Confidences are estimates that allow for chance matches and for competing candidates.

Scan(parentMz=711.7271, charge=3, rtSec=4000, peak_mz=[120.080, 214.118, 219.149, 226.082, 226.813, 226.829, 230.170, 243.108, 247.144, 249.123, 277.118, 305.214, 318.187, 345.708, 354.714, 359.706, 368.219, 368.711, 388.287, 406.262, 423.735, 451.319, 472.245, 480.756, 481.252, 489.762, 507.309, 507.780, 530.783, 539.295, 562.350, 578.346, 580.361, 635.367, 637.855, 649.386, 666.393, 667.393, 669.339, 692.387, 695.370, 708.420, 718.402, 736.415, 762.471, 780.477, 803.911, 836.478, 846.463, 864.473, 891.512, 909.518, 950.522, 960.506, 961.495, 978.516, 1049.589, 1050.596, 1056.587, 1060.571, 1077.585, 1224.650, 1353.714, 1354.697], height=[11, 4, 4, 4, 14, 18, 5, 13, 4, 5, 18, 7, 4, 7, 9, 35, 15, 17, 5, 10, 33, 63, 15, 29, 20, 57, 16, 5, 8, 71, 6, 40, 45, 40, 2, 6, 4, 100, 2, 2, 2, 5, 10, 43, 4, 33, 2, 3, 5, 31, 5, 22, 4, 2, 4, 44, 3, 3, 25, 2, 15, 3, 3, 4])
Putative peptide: (+304.21)-TTAGTQNVFEISEK(+304.21)
Match probability: 0.99
Modified residues: a TMTpro tag on the N-terminus and a TMTpro tag on K14; Calculated mass: 2132.1610 Da; Precursor error: -0.7 ppm; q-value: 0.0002; From protein: DUF4340 domain-containing protein (Bd1026, Q6MP40); Residues: 124-137; Observed mass: 2132.159 Da
Fragment matches:
- y3+, 667.393
- y1+, 451.319
- y2+, 580.361
- b7+, 978.516
- b5+, 736.415
- b4+, 635.367
- b3+, 578.346
- y4+, 780.477
- b6+, 864.473
- y6+, 1056.587
- y5+, 909.518
- int. FE, 277.118
- b2+, 507.309
- b8+, 1077.585
- int. QN, 243.108
- Imm-F, 120.080
- b5-H2O+, 718.402
- b1+, 406.262
- whole tag, 305.214
- y3-H2O+, 649.386
- y2-H2O+, 562.350
- y5-H2O+, 891.512
- a5+, 708.420
- int. FE-CO, 249.123
- b6-H2O+, 846.463
- int. VF, 247.144
- int. NV, 214.118
- int. VF-CO, 219.149
- y4-H2O+, 762.471
- a7+, 950.522
- b7-NH3+, 961.495
- a6+, 836.478
- b9+, 1224.650
- a8+ 13C, 1050.596
- a8+, 1049.589
- b7-H2O+, 960.506

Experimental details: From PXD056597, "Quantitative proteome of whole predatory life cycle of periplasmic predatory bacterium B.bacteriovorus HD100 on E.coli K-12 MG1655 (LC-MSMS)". Sample: Bdellovibrio bacteriovorus HD100. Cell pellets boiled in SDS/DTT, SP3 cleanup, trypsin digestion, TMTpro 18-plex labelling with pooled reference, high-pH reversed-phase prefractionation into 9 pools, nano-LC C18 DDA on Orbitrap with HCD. The sample: strain: HD100 and K-12 MG1655; material: cell pellet; genotype: wild type; medium: Ca/HEPES buffer. Proteins were digested with trypsin. Data were collected on Orbitrap Fusion Lumos.